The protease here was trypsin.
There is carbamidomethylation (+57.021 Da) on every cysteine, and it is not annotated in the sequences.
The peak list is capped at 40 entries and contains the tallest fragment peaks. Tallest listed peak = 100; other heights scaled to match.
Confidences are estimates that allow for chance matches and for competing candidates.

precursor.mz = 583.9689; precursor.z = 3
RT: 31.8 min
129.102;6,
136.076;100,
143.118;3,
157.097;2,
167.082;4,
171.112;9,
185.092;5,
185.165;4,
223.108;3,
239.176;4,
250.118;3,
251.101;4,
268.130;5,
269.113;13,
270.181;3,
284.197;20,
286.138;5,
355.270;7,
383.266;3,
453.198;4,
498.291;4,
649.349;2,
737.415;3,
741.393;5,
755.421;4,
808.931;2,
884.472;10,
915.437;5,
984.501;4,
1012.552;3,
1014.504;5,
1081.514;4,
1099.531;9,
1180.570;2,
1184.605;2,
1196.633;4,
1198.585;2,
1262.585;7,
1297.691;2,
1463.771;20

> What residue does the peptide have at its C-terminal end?
The residue is serine (S).

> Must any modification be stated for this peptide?
None to report.

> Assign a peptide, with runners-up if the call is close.
* LGLVDKEEKPSTPSYS | 99%

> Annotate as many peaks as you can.
269.113 (y2), 453.198 (y4), 171.112 (b2), 284.197 (b3), 383.266 (b4), 498.291 (b5), 755.421 (b7), 884.472 (b8), 1012.552 (b9), 1196.633 (b11), 1297.691 (b12), 649.349 (b12++), 741.393 (b14++), 251.101 (y2-H2O), 737.415 (b7-H2O), 1463.771 (b14-H2O), 143.118 (a2), 355.270 (a4), 157.097 (int PS-CO), 167.082 (int PS-H2O), 185.092 (int PS), 268.130 (int PST-H2O), 270.181 (int GLV), 286.138 (int PST), 136.076 (immonium Y)